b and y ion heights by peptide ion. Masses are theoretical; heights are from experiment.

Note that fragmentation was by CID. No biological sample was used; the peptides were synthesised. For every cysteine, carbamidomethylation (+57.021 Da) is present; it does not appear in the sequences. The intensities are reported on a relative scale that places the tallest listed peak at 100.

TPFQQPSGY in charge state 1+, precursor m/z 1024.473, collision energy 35
326.135 : 2 [y3]
346.176 : 3 [b3]
423.187 : 23 [y4]
474.235 : 11 [b4]
551.246 : 13 [y5]
602.293 : 100 [b5]
679.305 : 9 [y6]
699.346 : 2 [b6]
786.378 : 8 [b7]
826.373 : 13 [y7]
843.400 : 12 [b8]
923.426 : 7 [y8]

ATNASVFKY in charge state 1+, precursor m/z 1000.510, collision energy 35
287.135 : 7 [b3]
310.176 : 14 [y2]
358.172 : 30 [b4]
445.204 : 14 [b5]
457.245 : 100 [y3]
544.273 : 64 [b6]
556.313 : 45 [y4]
643.345 : 47 [y5]
691.341 : 90 [b7]
714.382 : 29 [y6]
819.436 : 59 [b8]
828.425 : 38 [y7]
929.473 : 8 [y8]

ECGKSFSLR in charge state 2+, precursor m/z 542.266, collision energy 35
175.119 : 11 [y1]
238.102 : 3 [b4^2]
288.203 : 4 [y2]
290.081 : 7 [b2]
347.102 : 2 [b3]
355.152 : 1 [b6^2]
375.235 : 15 [y3]
397.730 : 9 [y7^2]
398.668 : 4 [b7^2]
475.197 : 5 [b4]
477.745 : 88 [y8^2]
522.303 : 30 [y4]
562.229 : 2 [b5]
609.336 : 100 [y5]
709.297 : 3 [b6]
737.430 : 8 [y6]
794.452 : 50 [y7]
909.413 : 3 [b8]
954.483 : 4 [y8]

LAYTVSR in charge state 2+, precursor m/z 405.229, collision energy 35
175.119 : 1 [y1]
185.128 : 32 [b2]
262.151 : 6 [y2]
313.169 : 16 [y5^2]
348.192 : 8 [b3]
361.219 : 11 [y3]
449.239 : 5 [b4]
462.267 : 21 [y4]
548.308 : 3 [b5]
625.330 : 100 [y5]
635.340 : 1 [b6]
696.367 : 7 [y6]

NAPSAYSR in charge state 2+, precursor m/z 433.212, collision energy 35
175.119 : 1 [y1]
186.087 : 29 [b2]
262.151 : 1 [y2]
283.140 : 1 [b3]
292.145 : 1 [y5^2]
340.672 : 92 [y6^2]
370.172 : 1 [b4]
376.190 : 4 [y7^2]
425.214 : 15 [y3]
441.209 : 1 [b5]
496.251 : 1 [y4]
583.283 : 2 [y5]
604.273 : 1 [b6]
680.336 : 100 [y6]
691.305 : 1 [b7]
751.373 : 1 [y7]

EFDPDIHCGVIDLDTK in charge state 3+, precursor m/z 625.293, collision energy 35
248.160 : 8 [y2]
277.118 : 9 [b2]
296.153 : 4 [y5^2]
352.695 : 17 [y6^2]
363.187 : 6 [y3]
392.145 : 3 [b3]
402.229 : 4 [y7^2]
476.271 : 17 [y4]
489.198 : 6 [b4]
507.703 : 3 [b8^2]
510.755 : 8 [y9^2]
579.285 : 55 [y10^2]
585.748 : 6 [b10^2]
591.298 : 39 [y5]
604.225 : 11 [b5]
635.827 : 11 [y11^2]
642.290 : 3 [b11^2]
704.383 : 86 [y6]
717.309 : 3 [b6]
741.867 : 100 [y13^2]
756.345 : 2 [b13^2]
799.380 : 39 [y14^2]
803.451 : 8 [y7]
813.859 : 3 [b14^2]
854.368 : 3 [b7]
860.472 : 8 [y8]
864.383 : 2 [b15^2]
872.914 : 6 [y15^2]
1020.503 : 2 [y9]
1157.562 : 1 [y10]
1170.488 : 1 [b10]

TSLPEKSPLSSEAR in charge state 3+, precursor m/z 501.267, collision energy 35
175.119 : 1 [y1]
188.103 : 1 [y3^2]
189.087 : 2 [b2]
231.619 : 1 [y4^2]
246.156 : 1 [y2]
275.135 : 1 [y5^2]
302.171 : 3 [b3]
328.684 : 1 [b6^2]
372.200 : 1 [b7^2]
375.199 : 1 [y3]
380.203 : 4 [y7^2]
399.224 : 1 [b4]
420.727 : 2 [b8^2]
423.719 : 1 [y8^2]
462.231 : 3 [y4]
477.269 : 4 [b9^2]
487.767 : 1 [y9^2]
520.785 : 1 [b10^2]
528.266 : 1 [b5]
549.263 : 8 [y5]
552.288 : 1 [y10^2]
564.301 : 1 [b11^2]
600.815 : 100 [y11^2]
628.822 : 1 [b12^2]
656.361 : 1 [b6]
657.357 : 17 [y12^2]
662.347 : 1 [y6]
664.341 : 1 [b13^2]
700.873 : 1 [y13^2]
743.393 : 1 [b7]
759.400 : 1 [y7]
840.446 : 1 [b8]
846.432 : 1 [y8]
953.530 : 1 [b9]
974.527 : 1 [y9]
1040.562 : 1 [b10]

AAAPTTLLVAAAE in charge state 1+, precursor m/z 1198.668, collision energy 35
412.219 : 1 [b5]
513.267 : 1 [b6]
573.324 : 1 [y6]
626.351 : 3 [b7]
686.408 : 1 [y7]
739.435 : 9 [b8]
787.456 : 1 [y8]
838.503 : 50 [b9]
888.504 : 1 [y9]
909.540 : 67 [b10]
980.578 : 96 [b11]
985.556 : 6 [y10]
1051.615 : 100 [b12]
1056.594 : 4 [y11]
1127.631 : 1 [y12]

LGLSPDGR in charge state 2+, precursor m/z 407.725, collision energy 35
171.113 : 10 [b2]
175.119 : 2 [y1]
222.614 : 7 [y4^2]
232.140 : 11 [y2]
266.130 : 1 [y5^2]
284.197 : 20 [b3]
322.672 : 21 [y6^2]
347.167 : 3 [y3]
351.182 : 5 [y7^2]
371.229 : 38 [b4]
444.220 : 100 [y4]
468.282 : 1 [b5]
531.252 : 68 [y5]
583.309 : 7 [b6]
640.330 : 1 [b7]
644.336 : 25 [y6]
701.358 : 16 [y7]

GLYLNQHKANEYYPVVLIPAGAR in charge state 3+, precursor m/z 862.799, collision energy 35
246.156 : 1 [y2]
303.178 : 1 [y3]
334.176 : 4 [b3]
349.221 : 1 [y7^2]
374.215 : 1 [y4]
398.756 : 1 [y8^2]
447.260 : 2 [b4]
448.290 : 1 [y9^2]
471.267 : 25 [y5]
496.816 : 9 [y10^2]
513.280 : 3 [b9^2]
561.303 : 4 [b5]
570.301 : 3 [b10^2]
578.348 : 8 [y11^2]
584.352 : 20 [y6]
634.823 : 7 [b11^2]
689.362 : 4 [b6]
697.436 : 28 [y7]
716.354 : 16 [b12^2]
724.401 : 2 [y13^2]
781.422 : 7 [y14^2]
796.504 : 32 [y8]
797.886 : 57 [b13^2]
816.941 : 8 [y15^2]
826.421 : 11 [b7]
846.412 : 14 [b14^2]
880.988 : 3 [y16^2]
895.572 : 18 [y9]
895.947 : 18 [b15^2]
945.481 : 23 [b16^2]
949.518 : 6 [y17^2]
954.516 : 3 [b8]
992.625 : 100 [y10]
1002.023 : 29 [b17^2]
1013.547 : 2 [y18^2]
1025.553 : 3 [b9]
1058.565 : 24 [b18^2]
1070.568 : 5 [y19^2]
1127.111 : 5 [y20^2]
1139.596 : 1 [b10]
1142.610 : 1 [b20^2]
1155.688 : 11 [y11]
1171.121 : 2 [b21^2]
1206.639 : 3 [b22^2]
1208.642 : 1 [y21^2]
1268.638 : 2 [b11]
1318.752 : 6 [y12]
1431.702 : 7 [b12]
1447.794 : 1 [y13]
1561.837 : 1 [y14]
1594.765 : 11 [b13]
1632.874 : 1 [y15]
1760.969 : 1 [y16]
1790.886 : 1 [b15]
1889.954 : 1 [b16]

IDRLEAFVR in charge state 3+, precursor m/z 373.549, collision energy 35
137.597 : 1 [y2^2]
175.119 : 14 [y1]
211.132 : 20 [y3^2]
229.118 : 12 [b2]
246.650 : 27 [y4^2]
249.655 : 7 [b4^2]
274.187 : 77 [y2]
311.171 : 1 [y5^2]
314.177 : 1 [b5^2]
349.695 : 35 [b6^2]
367.713 : 1 [y6^2]
385.219 : 8 [b3]
421.256 : 89 [y3]
423.229 : 12 [b7^2]
445.764 : 2 [y7^2]
492.293 : 100 [y4]
498.303 : 10 [b4]
621.336 : 7 [y5]
627.346 : 30 [b5]
698.383 : 18 [b6]
734.420 : 1 [y6]
845.452 : 1 [b7]

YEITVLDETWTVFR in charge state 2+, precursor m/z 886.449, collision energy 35
293.113 : 14 [b2]
322.187 : 13 [y2]
406.197 : 10 [b3]
421.256 : 11 [y3]
507.245 : 5 [b4]
522.303 : 26 [y4]
527.254 : 1 [y8^2]
606.313 : 10 [b5]
633.330 : 2 [y10^2]
708.383 : 24 [y5]
719.397 : 22 [b6]
740.396 : 16 [y12^2]
809.430 : 24 [y6]
834.424 : 12 [b7]
938.473 : 17 [y7]
963.467 : 7 [b8]
1053.500 : 52 [y8]
1064.515 : 12 [b9]
1166.584 : 100 [y9]
1250.594 : 10 [b10]
1265.652 : 20 [y10]
1351.642 : 5 [b11]
1366.700 : 25 [y11]
1450.710 : 3 [b12]
1479.784 : 5 [y12]
1597.778 : 3 [b13]
1608.827 : 1 [y13]

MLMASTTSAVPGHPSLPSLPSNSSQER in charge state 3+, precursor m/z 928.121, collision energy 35
260.130 : 1 [y4^2]
360.667 : 1 [y6^2]
376.172 : 1 [b3]
404.183 : 1 [y7^2]
432.220 : 1 [y3]
447.209 : 1 [b4]
452.710 : 1 [y8^2]
509.252 : 1 [y9^2]
519.252 : 1 [y4]
534.241 : 1 [b5]
552.768 : 1 [y10^2]
601.294 : 2 [y11^2]
606.284 : 1 [y5]
635.289 : 1 [b6]
642.807 : 1 [b13^2]
657.836 : 1 [y12^2]
691.334 : 1 [b14^2]
701.352 : 2 [y13^2]
720.327 : 1 [y6]
736.337 : 2 [b7]
749.878 : 4 [y14^2]
791.392 : 3 [b16^2]
818.408 : 3 [y15^2]
823.369 : 2 [b8]
839.918 : 2 [b17^2]
846.919 : 8 [y16^2]
883.434 : 2 [b18^2]
894.406 : 6 [b9]
895.445 : 100 [y17^2]
904.412 : 13 [y8]
939.976 : 2 [b19^2]
944.979 : 19 [y18^2]
980.498 : 9 [y19^2]
988.503 : 1 [b20^2]
993.474 : 12 [b10]
1017.496 : 2 [y9]
1024.014 : 11 [y20^2]
1032.019 : 1 [b21^2]
1074.538 : 14 [y21^2]
1089.040 : 1 [b22^2]
1104.528 : 2 [y10]
1125.062 : 7 [y22^2]
1132.556 : 1 [b23^2]
1147.549 : 1 [b12]
1168.578 : 9 [y23^2]
1176.072 : 1 [b24^2]
1201.581 : 5 [y11]
1204.096 : 6 [y24^2]
1240.101 : 1 [b25^2]
1284.608 : 1 [b13]
1304.623 : 1 [b26^2]
1314.665 : 1 [y12]
1381.660 : 1 [b14]
1468.692 : 1 [b15]
1498.750 : 1 [y14]
1581.776 : 1 [b16]
1678.829 : 1 [b17]
1692.830 : 1 [y16]
1765.861 : 1 [b18]
1878.945 : 1 [b19]